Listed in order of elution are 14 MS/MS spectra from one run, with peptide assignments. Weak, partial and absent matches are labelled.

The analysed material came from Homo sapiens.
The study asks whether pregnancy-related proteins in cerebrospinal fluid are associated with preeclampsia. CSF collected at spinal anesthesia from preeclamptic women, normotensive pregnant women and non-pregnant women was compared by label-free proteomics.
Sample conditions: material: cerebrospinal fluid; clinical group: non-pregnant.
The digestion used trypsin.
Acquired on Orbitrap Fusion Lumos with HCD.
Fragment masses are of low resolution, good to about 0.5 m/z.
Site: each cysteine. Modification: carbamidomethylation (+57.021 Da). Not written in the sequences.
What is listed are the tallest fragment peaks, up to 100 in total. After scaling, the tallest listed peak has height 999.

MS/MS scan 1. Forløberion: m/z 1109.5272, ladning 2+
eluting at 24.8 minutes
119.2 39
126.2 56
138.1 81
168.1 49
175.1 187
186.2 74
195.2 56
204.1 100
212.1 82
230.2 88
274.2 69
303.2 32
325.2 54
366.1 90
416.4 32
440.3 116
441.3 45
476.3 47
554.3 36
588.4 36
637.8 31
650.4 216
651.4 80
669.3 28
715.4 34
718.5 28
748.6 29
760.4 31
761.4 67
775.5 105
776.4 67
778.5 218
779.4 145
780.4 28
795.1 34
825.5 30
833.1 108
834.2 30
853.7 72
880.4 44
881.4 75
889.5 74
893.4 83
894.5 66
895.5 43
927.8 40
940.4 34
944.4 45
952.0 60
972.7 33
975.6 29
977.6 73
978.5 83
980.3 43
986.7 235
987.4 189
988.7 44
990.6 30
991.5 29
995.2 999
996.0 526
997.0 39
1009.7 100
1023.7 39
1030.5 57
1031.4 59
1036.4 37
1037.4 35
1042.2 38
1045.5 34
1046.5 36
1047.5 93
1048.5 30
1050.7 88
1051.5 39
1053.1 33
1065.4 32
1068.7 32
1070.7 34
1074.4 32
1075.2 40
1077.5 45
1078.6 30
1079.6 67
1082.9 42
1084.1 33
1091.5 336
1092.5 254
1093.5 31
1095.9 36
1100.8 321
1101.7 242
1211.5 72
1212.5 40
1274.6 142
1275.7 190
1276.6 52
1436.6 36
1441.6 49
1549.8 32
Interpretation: TQPNLDN[+0.9840]CPFHDQPHLKR - 0.85; TQPNLDNCPFHDQ[+0.9840]PHLKR - 0.10
The doubt is over which residue is modified.
Ions assigned under the best match:
- y1+, 175.1
- y2+, 303.2
- y3+, 416.4
- y5+, 650.4
- y6+, 778.5
- y7+, 893.4
- y8+, 1030.5
- y10+, 1274.6
- y12+, 1549.8
- y12++, 775.5
- y13++, 833.1
- y14++, 889.5
- y16++, 995.2
- b2+, 230.2
- b5+, 554.3
- b6+, 669.3
- b8+, 944.4
- y6-H2O+, 760.4
- y6-NH3+, 761.4
- b2-H2O+, 212.1
- parent-H2O++, 1100.8

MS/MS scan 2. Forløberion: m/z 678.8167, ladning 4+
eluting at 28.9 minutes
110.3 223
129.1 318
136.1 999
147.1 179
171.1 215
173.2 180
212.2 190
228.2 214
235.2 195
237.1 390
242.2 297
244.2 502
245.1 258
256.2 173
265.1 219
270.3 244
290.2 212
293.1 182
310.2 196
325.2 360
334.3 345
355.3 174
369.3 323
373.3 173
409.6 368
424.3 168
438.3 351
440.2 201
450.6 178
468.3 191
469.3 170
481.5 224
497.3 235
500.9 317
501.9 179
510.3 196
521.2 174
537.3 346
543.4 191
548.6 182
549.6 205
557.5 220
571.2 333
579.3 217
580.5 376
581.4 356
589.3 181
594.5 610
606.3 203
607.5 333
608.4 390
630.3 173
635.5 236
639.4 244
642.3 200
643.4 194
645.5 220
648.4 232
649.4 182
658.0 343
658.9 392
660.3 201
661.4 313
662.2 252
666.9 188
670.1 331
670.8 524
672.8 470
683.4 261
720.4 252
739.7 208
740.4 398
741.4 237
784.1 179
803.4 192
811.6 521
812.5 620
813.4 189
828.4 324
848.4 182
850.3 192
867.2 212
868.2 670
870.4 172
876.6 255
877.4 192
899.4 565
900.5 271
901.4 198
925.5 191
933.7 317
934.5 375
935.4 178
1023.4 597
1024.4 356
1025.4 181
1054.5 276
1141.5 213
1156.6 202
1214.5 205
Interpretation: IQKVDVYDEGSYTCSVQTQ[+0.9840]HEPK - 0.95
Ions assigned:
- y1+, 147.1
- y2+, 244.2
- y3+, 373.3
- y4+, 510.3
- y5+, 639.4
- y6+, 740.4
- y7+, 868.2
- y9+, 1054.5
- y10+, 1214.5
- y14++, 811.6
- y15++, 876.6
- y16++, 933.7
- b2+, 242.2
- b4++, 235.2
- b6+, 683.4
- b8++, 481.5
- y1-H2O+, 129.1
- y3-H2O+, 355.3
- Imm-Y, 136.1
- y6+ M+1, 741.4

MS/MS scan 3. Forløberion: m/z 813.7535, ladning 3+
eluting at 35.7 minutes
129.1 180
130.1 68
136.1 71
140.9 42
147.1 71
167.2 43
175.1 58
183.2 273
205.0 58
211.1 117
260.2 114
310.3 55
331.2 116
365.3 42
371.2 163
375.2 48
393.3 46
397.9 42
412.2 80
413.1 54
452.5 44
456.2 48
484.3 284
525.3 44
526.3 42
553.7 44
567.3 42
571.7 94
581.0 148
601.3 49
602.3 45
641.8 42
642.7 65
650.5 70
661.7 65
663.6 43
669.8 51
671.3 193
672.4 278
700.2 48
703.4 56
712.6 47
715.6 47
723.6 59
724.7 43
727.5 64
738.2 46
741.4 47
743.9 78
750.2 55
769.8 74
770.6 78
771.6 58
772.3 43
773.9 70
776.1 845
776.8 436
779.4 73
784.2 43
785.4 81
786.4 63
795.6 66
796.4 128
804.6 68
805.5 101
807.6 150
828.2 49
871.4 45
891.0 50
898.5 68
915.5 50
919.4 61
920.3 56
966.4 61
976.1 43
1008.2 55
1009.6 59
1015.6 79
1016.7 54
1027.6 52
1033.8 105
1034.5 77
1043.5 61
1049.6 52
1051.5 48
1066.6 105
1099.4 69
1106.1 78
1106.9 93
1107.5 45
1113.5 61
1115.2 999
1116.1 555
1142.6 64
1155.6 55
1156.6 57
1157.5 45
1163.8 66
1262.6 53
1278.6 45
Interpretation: LPPTTTCQQQKEELLPAQ[+0.9840]DIK - 0.95
Ions assigned:
- y1+, 147.1
- y2+, 260.2
- y3+, 375.2
- y6+, 672.4
- y7+, 785.4
- y8+, 898.5
- y10+, 1156.6
- y18++, 1066.6
- y19++, 1115.2
- y20++, 1163.8
- y20+++, 776.1
- b2+, 211.1
- b10+, 1155.6
- y1-H2O+, 129.1
- a2+, 183.2
- y10+ M+1, 1157.5

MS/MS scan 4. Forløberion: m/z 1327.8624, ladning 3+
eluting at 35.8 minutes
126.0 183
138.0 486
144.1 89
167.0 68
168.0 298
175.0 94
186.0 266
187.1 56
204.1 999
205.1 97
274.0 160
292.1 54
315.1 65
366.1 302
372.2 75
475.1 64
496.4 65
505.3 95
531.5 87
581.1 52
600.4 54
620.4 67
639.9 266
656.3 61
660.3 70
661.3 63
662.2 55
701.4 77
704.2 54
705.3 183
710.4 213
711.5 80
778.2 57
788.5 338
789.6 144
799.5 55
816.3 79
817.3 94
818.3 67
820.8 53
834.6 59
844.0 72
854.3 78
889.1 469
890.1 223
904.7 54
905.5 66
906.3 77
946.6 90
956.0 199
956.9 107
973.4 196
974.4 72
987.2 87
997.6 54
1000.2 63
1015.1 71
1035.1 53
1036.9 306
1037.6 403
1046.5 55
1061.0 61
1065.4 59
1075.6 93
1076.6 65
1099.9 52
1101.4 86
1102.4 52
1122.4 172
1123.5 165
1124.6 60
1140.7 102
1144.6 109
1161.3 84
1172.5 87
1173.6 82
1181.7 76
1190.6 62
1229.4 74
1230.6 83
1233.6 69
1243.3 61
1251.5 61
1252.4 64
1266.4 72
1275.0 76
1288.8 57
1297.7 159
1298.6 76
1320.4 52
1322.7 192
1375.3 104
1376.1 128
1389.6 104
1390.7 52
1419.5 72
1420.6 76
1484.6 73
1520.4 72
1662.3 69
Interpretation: CPGCGQGVQAGCPGGCVEEEDGGSPAEGCAEAEGCLRR selected as M+1 - 0.80
Ions assigned:
- y1+, 175.0
- y9++, 531.5
- y11++, 639.9
- y14++, 788.5
- y17++, 889.1
- y18++, 946.6
- y20++, 1075.6
- y26++, 1375.3
- b3+, 315.1
- b4+, 475.1
- b6+, 660.3
- b8+, 816.3
- y8-NH3+, 973.4
- y12-H2O+, 1389.6
- b22-H2O++, 1122.4
- y8-NH3+ M+1, 974.4
- y12-H2O+ M+1, 1390.7

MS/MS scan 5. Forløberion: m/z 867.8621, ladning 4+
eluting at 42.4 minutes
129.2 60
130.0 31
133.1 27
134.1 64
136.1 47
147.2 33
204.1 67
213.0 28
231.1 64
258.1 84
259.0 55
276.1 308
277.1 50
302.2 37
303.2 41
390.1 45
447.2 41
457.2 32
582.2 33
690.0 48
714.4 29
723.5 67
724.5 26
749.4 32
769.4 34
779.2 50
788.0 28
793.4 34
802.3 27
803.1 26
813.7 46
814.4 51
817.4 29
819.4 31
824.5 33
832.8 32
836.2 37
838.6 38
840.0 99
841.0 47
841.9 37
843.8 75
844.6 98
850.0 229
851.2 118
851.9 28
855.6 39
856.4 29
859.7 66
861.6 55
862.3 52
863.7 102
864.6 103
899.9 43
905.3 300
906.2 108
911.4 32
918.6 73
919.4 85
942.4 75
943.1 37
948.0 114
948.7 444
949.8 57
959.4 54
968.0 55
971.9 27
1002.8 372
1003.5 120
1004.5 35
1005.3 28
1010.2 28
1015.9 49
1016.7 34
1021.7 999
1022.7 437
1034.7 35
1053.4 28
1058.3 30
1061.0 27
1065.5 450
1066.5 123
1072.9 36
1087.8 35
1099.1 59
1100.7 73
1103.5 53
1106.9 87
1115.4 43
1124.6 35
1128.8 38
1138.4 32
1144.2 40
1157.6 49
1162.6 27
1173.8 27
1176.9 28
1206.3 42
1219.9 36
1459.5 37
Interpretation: CN[+0.9840]MGYEYSERGDAVCTESGWRPLPSCEEK - 0.90
Ions assigned:
- y1+, 147.2
- y6+, 749.4
- y7+, 862.3
- y14++, 838.6
- y15++, 918.6
- y16++, 968.0
- y18++, 1061.0
- y23+++, 905.3
- y25+++, 1002.8
- y26+++, 1021.7
- b7+, 919.4
- b14++, 817.4
- b16++, 948.0
- b3-NH3+, 390.1
- a1+, 133.1
- b2-H2O+ or y2-H2O+, 258.1
- y2+ or b2+, 276.1
- y27+++ or b27+++, 1065.5
- parent-H2O++++, 863.7
- Imm-Y, 136.1

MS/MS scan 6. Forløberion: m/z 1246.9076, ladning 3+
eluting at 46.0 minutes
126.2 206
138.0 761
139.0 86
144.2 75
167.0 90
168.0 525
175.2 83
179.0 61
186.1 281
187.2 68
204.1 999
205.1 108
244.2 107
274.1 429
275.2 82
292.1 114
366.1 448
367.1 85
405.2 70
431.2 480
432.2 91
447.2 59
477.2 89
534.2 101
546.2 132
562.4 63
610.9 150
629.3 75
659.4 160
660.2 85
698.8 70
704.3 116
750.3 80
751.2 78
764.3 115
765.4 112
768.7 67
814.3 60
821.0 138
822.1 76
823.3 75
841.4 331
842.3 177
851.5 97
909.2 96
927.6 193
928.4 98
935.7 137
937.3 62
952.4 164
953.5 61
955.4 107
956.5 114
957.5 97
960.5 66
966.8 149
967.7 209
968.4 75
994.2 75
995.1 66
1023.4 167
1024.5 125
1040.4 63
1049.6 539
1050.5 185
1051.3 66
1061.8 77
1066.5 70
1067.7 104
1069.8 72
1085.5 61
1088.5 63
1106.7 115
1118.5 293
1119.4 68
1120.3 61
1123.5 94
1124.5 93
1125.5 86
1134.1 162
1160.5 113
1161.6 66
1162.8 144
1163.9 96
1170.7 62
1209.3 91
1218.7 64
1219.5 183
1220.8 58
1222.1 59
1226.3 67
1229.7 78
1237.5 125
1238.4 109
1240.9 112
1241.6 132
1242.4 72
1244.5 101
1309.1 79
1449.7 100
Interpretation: DHSHGPPLPQGPPPLLPMSCSSCQHATFGTN[+0.9840]GAQR selected as M+1 - 0.85
Ions assigned:
- y1+, 175.2
- y4+, 431.2
- y5+, 546.2
- y5++, 274.1
- y7+, 704.3
- y8+, 851.5
- y9+, 952.4
- y10+, 1023.4
- y11+, 1160.5
- y19++, 1049.6
- y27+++, 966.8
- b4+, 477.2
- b5+, 534.2
- b8+, 841.4
- b10+, 1066.5
- b11+, 1123.5
- b11++, 562.4
- b12++, 610.9
- b13++, 659.4
- b16++, 821.0
- y6-H2O+, 629.3
- y19-H2O++, 1040.4
- b22+++ or b15++, 764.3
- y21++ or y33+++, 1162.8
- parent-H2O+++, 1240.9
- y4+ M+1, 432.2
- b8+ M+1, 842.3
- y9+ M+1, 953.5
- y10+ M+1, 1024.5
- y11+ M+1, 1161.6

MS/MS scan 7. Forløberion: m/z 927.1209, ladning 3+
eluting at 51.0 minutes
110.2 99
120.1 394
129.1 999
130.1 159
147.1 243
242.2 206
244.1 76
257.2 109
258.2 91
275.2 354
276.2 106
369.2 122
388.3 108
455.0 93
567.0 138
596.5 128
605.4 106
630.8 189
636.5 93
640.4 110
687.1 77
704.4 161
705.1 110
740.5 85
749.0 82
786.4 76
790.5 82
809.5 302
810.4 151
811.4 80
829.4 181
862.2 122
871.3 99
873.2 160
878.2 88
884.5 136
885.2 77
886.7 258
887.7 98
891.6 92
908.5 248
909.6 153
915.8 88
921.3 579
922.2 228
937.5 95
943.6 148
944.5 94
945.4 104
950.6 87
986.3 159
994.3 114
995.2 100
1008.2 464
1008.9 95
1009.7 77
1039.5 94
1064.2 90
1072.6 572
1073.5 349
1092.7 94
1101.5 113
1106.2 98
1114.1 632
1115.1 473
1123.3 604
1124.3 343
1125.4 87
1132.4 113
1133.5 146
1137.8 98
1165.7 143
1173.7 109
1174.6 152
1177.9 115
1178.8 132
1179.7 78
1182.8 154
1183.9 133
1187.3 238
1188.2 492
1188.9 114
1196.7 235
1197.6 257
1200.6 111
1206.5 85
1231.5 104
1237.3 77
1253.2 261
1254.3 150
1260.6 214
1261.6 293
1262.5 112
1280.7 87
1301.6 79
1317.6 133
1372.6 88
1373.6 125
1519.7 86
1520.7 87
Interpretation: unidentified

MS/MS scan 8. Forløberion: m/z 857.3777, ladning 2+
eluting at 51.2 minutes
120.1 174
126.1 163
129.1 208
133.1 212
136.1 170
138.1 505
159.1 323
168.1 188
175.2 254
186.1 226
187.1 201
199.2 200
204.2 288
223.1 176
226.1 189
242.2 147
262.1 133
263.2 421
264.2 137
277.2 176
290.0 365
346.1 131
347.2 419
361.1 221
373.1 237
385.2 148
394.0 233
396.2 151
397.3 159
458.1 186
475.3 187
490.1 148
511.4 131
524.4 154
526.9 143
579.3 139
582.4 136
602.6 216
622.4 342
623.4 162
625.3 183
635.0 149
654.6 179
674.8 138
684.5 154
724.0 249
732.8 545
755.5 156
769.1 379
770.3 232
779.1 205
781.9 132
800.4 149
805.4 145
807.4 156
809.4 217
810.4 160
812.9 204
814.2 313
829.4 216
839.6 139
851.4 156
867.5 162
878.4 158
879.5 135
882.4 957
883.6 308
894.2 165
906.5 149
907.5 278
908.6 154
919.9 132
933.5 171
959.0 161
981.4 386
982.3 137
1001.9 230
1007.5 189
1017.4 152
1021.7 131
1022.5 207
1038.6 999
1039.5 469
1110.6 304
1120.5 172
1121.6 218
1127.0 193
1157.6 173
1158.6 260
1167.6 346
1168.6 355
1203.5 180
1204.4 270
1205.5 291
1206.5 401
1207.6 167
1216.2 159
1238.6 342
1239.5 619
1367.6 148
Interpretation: GECQ[+0.9840]AEGVLFFQGDR - 0.40; GECQAEGVLFFQ[+0.9840]GDR - 0.10
The doubt is over which residue is modified.
Ions assigned under the best match:
- y1+, 175.2
- y2+, 290.0
- y4+, 475.3
- y5+, 622.4
- y6+, 769.1
- y7+, 882.4
- y8+, 981.4
- y9+, 1038.6
- y10+, 1167.6
- y11+, 1238.6
- y12++, 684.5
- b11+, 1239.5
- b8-H2O+, 814.2
- a2+, 159.1
- y3+ or b3+, 347.2
- b4-H2O+ or y4-NH3+, 458.1
- b12+ or y12+, 1367.6
- Imm-F, 120.1
- y5+ M+1, 623.4
- y7+ M+1, 883.6
- y8+ M+1, 982.3
- y9+ M+1, 1039.5

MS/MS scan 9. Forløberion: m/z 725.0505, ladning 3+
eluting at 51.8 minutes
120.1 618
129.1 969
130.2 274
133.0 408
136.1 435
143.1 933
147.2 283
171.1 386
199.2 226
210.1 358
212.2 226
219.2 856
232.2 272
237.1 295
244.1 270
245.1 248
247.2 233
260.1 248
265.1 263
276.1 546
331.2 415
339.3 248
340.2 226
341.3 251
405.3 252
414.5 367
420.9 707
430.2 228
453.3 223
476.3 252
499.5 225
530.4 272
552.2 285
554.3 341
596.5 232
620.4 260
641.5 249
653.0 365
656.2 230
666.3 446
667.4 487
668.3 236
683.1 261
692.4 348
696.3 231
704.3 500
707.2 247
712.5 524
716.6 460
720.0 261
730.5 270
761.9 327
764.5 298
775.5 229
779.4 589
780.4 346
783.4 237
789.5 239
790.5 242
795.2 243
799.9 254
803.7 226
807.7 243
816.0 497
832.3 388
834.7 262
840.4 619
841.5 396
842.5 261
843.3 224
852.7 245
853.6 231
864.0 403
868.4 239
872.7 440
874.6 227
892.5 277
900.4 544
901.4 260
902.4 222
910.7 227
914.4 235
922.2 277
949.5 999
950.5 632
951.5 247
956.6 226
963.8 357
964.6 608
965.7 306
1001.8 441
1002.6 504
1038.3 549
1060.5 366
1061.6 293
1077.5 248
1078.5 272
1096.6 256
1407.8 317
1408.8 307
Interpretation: AVCVLKGDGPVQGIINFEQ[+0.9840]K - 0.99
Ions assigned:
- y1+, 147.2
- y2+, 276.1
- y4+, 552.2
- y5+, 666.3
- y6+, 779.4
- y7+, 892.5
- y8+, 949.5
- y9+, 1077.5
- y15++, 816.0
- y16++, 872.7
- y17++, 922.2
- b2+, 171.1
- b3+, 331.2
- b4+, 430.2
- b9+, 900.4
- b10++, 499.5
- b11+, 1096.6
- b13++, 641.5
- y1-H2O+, 129.1
- b11-H2O+, 1078.5
- a2+, 143.1
- Imm-F, 120.1
- y6+ M+1, 780.4
- b9+ M+1, 901.4
- y8+ M+1, 950.5

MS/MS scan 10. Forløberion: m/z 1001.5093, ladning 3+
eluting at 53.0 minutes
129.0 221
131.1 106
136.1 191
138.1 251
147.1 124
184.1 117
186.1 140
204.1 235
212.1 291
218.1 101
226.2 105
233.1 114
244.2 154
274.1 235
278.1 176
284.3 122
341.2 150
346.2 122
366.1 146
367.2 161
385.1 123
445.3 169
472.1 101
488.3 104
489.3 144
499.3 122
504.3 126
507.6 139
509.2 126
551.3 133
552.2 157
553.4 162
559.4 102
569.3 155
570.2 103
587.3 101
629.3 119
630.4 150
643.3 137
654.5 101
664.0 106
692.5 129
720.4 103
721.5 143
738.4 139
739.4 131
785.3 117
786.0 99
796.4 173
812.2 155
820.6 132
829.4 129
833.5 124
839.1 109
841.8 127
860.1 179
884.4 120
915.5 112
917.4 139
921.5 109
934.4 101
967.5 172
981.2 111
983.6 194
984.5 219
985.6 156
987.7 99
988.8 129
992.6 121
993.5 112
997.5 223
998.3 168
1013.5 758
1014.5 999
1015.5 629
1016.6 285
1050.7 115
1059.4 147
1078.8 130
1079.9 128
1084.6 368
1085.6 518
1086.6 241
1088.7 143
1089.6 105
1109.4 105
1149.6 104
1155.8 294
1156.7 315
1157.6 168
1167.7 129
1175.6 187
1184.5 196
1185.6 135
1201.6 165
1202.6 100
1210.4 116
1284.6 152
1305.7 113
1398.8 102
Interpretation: YNPNPDQ[+0.9840]SVSVTVTTNQAAPSSIALVQAK selected as M+1 - 0.85
Ions assigned:
- y1+, 147.1
- y2+, 218.1
- y3+, 346.2
- y4+, 445.3
- y6+, 629.3
- y8+, 829.4
- y10+, 1013.5
- y11+, 1084.6
- y12+, 1155.8
- b2+, 278.1
- b4+, 489.3
- b8+, 917.4
- b16++, 860.1
- b10-H2O+, 1085.6
- b11-H2O+, 1184.5
- b11-H2O+ M+1, 1185.6

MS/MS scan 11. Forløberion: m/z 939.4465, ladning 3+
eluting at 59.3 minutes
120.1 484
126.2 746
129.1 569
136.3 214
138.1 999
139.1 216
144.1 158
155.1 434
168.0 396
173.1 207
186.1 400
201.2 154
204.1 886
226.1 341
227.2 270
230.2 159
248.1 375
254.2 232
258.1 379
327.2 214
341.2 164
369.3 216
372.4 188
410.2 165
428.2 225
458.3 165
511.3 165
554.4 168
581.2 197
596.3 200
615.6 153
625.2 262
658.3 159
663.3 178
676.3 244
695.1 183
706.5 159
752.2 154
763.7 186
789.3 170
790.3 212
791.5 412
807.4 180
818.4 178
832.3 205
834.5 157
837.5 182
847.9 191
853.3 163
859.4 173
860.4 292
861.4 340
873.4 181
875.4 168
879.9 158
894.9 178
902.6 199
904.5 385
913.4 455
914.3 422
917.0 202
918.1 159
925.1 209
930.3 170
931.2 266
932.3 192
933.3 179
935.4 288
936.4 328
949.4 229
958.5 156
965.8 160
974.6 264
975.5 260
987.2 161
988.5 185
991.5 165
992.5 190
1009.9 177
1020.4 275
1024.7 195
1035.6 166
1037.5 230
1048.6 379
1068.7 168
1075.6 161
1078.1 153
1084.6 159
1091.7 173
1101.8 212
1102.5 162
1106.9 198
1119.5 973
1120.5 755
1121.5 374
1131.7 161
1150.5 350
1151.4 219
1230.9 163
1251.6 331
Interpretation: LSENTDFLAPGVSSFTDSNQQ[+0.9840]ESITK - 0.70; LSENTDFLAPGVSSFTDSNQ[+0.9840]QESITK - 0.15
The doubt is over which residue is modified.
Ions assigned under the best match:
- y2+, 248.1
- y6+, 706.5
- y7+, 834.5
- y9+, 1035.6
- y10+, 1150.5
- y11+, 1251.6
- y17++, 913.4
- b2+, 201.2
- b7+, 807.4
- b9+, 991.5
- y1-H2O+, 129.1
- y2-H2O+, 230.2
- b7-H2O+, 789.3
- b7-NH3+, 790.3
- a2+, 173.1
- Imm-F, 120.1
- y10+ M+1, 1151.4

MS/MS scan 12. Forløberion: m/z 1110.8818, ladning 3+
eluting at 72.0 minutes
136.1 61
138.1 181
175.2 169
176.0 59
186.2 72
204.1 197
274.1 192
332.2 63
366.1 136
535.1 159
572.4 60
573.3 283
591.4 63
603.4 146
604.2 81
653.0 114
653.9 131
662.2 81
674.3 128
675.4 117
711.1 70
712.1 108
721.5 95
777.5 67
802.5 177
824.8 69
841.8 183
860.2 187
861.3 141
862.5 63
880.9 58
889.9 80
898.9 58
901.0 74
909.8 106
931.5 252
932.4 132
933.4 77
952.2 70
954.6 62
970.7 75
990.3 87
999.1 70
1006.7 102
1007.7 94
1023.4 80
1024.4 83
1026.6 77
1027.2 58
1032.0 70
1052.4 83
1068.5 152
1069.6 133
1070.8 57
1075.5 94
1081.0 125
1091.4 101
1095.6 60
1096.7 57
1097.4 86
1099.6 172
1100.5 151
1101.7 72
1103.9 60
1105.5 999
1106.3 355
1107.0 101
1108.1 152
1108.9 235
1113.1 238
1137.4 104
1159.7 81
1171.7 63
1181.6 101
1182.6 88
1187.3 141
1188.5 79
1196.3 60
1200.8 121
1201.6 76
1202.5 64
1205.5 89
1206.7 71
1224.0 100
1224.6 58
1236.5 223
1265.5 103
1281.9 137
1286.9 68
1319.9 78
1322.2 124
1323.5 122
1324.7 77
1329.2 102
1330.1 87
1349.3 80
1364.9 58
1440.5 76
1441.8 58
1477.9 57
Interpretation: RMPCAEDYLSVVLNQ[+0.9840]LCVLHEKTPVSDR - 0.35; RMPCAEDYLSVVLN[+0.9840]QLCVLHEKTPVSDR - 0.10
The doubt is over which residue is modified.
Ions assigned under the best match:
- y1+, 175.2
- y5+, 573.3
- y6+, 674.3
- y7+, 802.5
- y8+, 931.5
- y9+, 1068.5
- y9++, 535.1
- y10+, 1181.6
- y10++, 591.4
- y13++, 777.5
- y14++, 841.8
- y15++, 898.9
- y21++, 1236.5
- b7+, 860.2
- b8+, 1023.4
- b18++, 1075.5
- b20++, 1200.8
- b22++, 1329.2
- b25++, 1477.9
- y23-H2O++, 1349.3
- b10-H2O+, 1205.5
- Imm-Y, 136.1
- y8+ M+1, 932.4
- y10+ M+1, 1182.6
- b10-H2O+ M+1, 1206.7

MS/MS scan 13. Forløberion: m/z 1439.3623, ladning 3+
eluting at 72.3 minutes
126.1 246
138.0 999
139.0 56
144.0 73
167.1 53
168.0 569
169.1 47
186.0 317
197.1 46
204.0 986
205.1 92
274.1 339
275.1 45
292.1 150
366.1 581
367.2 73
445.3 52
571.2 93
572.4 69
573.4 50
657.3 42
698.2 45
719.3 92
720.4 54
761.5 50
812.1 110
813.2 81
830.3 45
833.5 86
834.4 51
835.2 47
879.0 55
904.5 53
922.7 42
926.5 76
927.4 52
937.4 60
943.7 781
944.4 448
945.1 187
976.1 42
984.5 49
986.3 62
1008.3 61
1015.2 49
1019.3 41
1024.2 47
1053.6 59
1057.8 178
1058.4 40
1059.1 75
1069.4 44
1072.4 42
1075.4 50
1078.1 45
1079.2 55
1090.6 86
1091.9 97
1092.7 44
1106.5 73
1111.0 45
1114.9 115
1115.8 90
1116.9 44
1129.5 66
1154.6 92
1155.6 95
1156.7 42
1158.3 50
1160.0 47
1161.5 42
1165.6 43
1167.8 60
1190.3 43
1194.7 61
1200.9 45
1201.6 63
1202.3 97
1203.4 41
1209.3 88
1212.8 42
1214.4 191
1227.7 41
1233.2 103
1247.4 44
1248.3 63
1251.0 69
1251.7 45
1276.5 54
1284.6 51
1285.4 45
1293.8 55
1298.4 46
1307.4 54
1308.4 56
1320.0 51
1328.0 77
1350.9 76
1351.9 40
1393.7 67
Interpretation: MSDEIVHNLDGCEISLVGDDLDPERESLLLDTTSLQQR selected as M+3 - 0.50
Ions assigned:
- y7+, 833.5
- y16++, 943.7
- y18++, 1057.8
- y19++, 1114.9
- y23++, 1307.4
- y24++, 1350.9
- b7+, 812.1
- b8+, 926.5
- b10+, 1154.6
- b22++, 1214.4
- b6-H2O+, 657.3
- b20-H2O++ or b20-NH3++, 1091.9
- y7+ M+1, 834.4
- b8+ M+1, 927.4

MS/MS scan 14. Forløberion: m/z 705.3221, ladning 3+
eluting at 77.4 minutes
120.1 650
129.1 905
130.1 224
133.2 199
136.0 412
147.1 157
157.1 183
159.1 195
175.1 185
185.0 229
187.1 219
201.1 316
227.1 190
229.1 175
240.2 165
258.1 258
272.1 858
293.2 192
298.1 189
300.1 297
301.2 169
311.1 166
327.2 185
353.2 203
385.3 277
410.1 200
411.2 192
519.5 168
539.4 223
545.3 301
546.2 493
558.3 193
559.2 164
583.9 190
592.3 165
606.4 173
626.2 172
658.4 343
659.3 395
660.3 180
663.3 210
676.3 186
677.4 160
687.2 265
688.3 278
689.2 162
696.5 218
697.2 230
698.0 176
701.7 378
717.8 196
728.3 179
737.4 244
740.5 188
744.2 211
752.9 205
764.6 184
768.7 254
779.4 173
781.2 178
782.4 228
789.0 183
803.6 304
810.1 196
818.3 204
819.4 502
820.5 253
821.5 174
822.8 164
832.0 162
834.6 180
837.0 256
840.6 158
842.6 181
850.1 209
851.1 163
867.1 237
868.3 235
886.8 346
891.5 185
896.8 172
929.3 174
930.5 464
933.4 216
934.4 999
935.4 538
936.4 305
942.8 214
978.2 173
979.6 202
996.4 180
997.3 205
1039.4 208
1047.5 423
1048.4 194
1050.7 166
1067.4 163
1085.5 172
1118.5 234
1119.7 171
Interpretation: unassigned